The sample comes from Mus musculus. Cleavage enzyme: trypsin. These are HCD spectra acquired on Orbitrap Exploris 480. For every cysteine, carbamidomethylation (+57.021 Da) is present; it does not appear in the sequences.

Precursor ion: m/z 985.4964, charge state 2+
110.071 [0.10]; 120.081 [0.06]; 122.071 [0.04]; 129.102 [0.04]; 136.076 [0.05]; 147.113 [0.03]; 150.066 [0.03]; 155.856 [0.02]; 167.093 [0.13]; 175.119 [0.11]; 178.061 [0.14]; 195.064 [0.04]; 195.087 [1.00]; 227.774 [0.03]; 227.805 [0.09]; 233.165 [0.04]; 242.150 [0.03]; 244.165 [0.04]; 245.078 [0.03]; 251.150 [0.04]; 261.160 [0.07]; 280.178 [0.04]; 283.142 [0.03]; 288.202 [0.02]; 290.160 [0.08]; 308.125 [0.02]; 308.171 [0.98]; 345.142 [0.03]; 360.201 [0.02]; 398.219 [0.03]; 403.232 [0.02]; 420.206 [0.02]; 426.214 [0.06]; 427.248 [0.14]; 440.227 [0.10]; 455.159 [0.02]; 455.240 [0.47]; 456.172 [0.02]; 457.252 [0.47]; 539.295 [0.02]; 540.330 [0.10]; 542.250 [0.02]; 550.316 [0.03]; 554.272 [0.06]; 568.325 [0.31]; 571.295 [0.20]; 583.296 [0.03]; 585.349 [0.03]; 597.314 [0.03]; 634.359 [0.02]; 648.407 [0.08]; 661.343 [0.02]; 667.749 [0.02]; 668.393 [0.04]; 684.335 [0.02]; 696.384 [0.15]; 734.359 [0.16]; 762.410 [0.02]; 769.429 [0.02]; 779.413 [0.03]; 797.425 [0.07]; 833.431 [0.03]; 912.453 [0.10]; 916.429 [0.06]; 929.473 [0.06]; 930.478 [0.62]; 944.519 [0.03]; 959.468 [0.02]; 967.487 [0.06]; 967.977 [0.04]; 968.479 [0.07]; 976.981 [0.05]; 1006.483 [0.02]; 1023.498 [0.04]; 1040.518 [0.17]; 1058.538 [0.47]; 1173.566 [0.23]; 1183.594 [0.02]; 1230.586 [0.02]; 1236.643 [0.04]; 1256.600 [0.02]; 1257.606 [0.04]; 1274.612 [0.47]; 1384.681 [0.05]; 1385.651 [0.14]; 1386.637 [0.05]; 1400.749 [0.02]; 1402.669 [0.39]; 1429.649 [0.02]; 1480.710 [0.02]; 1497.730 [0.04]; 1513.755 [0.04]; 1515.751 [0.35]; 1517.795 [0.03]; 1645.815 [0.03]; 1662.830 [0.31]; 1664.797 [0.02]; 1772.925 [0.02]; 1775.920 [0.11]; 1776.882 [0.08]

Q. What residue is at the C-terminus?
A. Arginine [R].

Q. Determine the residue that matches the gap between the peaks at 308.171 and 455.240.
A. The spacing of 147.069 matches phenylalanine (F), whose residue mass is 147.068.

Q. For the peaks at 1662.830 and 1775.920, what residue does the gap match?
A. The interval measures 113.090 and matches leucine or isoleucine (L/I), residue mass 113.084.

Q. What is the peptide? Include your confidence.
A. GHIFVQTDQPIYNPGQR [0.99]

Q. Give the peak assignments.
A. 175.12 y1, 360.20 y3, 457.25 y4, 571.30 y5, 734.36 y6, 1515.75 y13, 1662.83 y14, 1775.92 y15, 195.09 b2, 308.17 b3, 455.24 b4, 1236.64 b11, 1513.76 b13, 440.23 y4-NH3, 554.27 y5-NH3, 1497.73 y13-H2O, 1645.82 y14-NH3, 290.16 b3-H2O, 167.09 a2, 280.18 a3, 427.25 a4, 976.98 precursor-NH3^2+, 233.17 int(IF-CO), 251.15 int(HI), 261.16 int(IF), 283.14 int(PGQ), 345.14 int(QTD), 398.22 int(HIF), 110.07 immonium H, 120.08 immonium F, 136.08 immonium Y

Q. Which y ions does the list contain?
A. y1, y3, y4, y5, y6, y13, y14 and y15.

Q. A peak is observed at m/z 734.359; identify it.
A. m/z 734.359 corresponds to y6, i.e. the last 6 residues (YNPGQR), charge 1+.

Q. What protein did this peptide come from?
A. Complement C4-A (C4a, A0AAQ4VMX2), residues 137 to 153 (other genes whose proteins hold it: 6).